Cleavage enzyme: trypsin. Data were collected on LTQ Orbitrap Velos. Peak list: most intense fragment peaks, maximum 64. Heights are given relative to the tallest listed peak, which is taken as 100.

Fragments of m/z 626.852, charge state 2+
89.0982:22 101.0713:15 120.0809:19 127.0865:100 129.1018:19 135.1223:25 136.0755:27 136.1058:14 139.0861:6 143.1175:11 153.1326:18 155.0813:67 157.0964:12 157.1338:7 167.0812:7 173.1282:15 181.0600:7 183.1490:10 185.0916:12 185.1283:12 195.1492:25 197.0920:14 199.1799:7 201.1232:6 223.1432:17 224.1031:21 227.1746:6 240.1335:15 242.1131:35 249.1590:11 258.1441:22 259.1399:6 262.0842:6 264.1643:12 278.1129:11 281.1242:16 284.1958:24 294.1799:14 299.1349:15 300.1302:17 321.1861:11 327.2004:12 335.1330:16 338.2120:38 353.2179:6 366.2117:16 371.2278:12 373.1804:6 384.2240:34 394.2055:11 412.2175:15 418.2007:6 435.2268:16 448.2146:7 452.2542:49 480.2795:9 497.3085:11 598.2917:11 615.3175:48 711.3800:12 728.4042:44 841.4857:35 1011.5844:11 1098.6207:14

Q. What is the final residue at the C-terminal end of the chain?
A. It is lysine (K).

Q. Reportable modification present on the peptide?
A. Yes, the peptide is modified: a heavy SILAC label on K12.

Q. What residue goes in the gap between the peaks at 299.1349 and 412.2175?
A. Gap 113.0826: leucine or isoleucine (L/I), residue mass 113.0841.

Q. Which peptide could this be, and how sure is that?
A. GPSGLLLYNGQK[+6.0201]
How sure: almost certain, 99%

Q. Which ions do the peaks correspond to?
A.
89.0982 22 ?
101.0713 15 immonium Q
120.0809 19 ?
127.0865 100 a2
129.1018 19 ?
135.1223 25 y1-H2O
136.0755 27 immonium Y
136.1058 14 y1-NH3
139.0861 6 ?
143.1175 11 ?
153.1326 18 y1
155.0813 67 b2
157.0964 12 int PS-CO
157.1338 7 ?
167.0812 7 int PS-H2O
173.1282 15 ?
181.0600 7 ?
183.1490 10 ?
185.0916 12 int PS
185.1283 12 ?
195.1492 25 ?
197.0920 14 ?
199.1799 7 int LL-CO
201.1232 6 ?
223.1432 17 ?
224.1031 21 b3-H2O
227.1746 6 int LL
240.1335 15 int SGL-H2O
242.1131 35 b3
249.1590 11 ?
258.1441 22 int SGL
259.1399 6 ?
262.0842 6 ?
264.1643 12 y2-NH3
278.1129 11 int YN
281.1242 16 b4-H2O
284.1958 24 int GLL
294.1799 14 ?
299.1349 15 b4
300.1302 17 int NGQ
321.1861 11 y3-NH3
327.2004 12 ?
335.1330 16 int YNG
338.2120 38 y3
353.2179 6 ?
366.2117 16 ?
371.2278 12 int SGLL
373.1804 6 ?
384.2240 34 a5
394.2055 11 b5-H2O
412.2175 15 b5
418.2007 6 ?
435.2268 16 y4-NH3
448.2146 7 int LYNG
452.2542 49 y4
480.2795 9 ?
497.3085 11 ?
598.2917 11 y5-NH3
615.3175 48 y5
711.3800 12 y6-NH3
728.4042 44 y6
841.4857 35 y7
1011.5844 11 y9
1098.6207 14 y10

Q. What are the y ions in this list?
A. y1, y3, y4, y5, y6, y7, y9 and y10.

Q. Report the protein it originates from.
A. Agrin (AGRN, O00468), residues 1672 to 1683.

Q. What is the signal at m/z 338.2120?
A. m/z 338.2120 corresponds to y3, i.e. the last 3 residues (GQK), charge 1+.

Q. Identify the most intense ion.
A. The peak at m/z 127.0865 comes from a2, that is, the first 2 residues (GP), charge 1+, minus CO.